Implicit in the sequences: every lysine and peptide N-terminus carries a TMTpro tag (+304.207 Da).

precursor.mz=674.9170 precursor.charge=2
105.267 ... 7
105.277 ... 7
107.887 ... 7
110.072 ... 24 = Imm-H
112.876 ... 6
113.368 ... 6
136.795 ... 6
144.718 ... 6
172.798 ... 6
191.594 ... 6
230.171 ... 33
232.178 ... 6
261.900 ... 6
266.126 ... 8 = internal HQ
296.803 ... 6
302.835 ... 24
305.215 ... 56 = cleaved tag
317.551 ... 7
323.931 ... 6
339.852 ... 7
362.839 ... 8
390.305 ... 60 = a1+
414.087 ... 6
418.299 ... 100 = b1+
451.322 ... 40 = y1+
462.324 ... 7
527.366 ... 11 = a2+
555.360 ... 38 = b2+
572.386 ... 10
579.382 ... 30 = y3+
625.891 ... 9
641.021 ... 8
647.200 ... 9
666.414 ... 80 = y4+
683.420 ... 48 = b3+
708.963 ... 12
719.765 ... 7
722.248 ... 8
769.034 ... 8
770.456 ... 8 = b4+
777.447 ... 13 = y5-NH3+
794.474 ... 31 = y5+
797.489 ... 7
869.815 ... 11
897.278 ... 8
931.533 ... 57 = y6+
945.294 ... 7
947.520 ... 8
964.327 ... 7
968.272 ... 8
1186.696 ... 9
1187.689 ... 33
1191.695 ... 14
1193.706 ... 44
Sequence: IHQSGAK
Certainty: 99%
Chemical formula: C47[13C]14H103N13[15N]4O16; Calculated mass: 1347.8120 Da; Precursor error: +5.5 ppm; Explained intensity: 60%; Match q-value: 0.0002; Protein: T-complex protein 1 subunit eta (Cct7, P80313); Protein positions: 281-287; Taxon: Mus musculus; Precursor neutral mass: 1347.819 Da; Residues the ladder does not order: G5-A6

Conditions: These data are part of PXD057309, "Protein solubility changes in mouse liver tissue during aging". This sample is of Mus musculus origin. Sample conditions: run type: fraction series; material: liver; fraction: 48. The digest was prepared with trypsin. Data were collected with HCD fragmentation on Orbitrap Exploris 480.